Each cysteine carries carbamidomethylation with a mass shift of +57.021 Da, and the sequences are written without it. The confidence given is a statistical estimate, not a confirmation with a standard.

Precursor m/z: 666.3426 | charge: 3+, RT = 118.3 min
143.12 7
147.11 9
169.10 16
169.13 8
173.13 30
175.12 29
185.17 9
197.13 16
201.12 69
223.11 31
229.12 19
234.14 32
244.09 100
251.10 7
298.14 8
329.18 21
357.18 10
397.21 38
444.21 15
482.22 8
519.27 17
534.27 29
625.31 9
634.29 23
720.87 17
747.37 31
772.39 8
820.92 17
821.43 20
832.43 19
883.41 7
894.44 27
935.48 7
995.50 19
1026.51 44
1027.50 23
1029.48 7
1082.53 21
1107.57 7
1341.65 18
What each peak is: {"147.11": "y1", "234.14": "y2", "397.21": "y3", "534.27": "y4", "832.43": "y7", "1026.51": "y9", "1341.65": "y12", "720.87": "y13^2+", "820.92": "y15^2+", "244.09": "b3", "357.18": "b4", "444.21": "b5", "329.18": "a4", "173.13": "internal-LS-CO", "201.12": "internal-LS", "223.11": "internal-YS-CO", "229.12": "internal-DL", "251.10": "internal-YS", "821.43": "y15^2+ isotope"}
First choice: GADLSLVDSLGHNALHYSK
Chance of being right: 99%
Molecular formula: C87H137N25O29 | Precursor mass error: +2.3 ppm | Intensity explained: 64% | Bonds covered: 11 of 18 | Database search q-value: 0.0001 | Taxon: Mus musculus | Observed mass: 1996.006 Da

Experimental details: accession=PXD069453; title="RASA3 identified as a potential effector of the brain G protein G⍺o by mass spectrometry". This one is from Mus musculus. Protein cleavage by trypsin. Note that the instrument was Q Exactive Plus.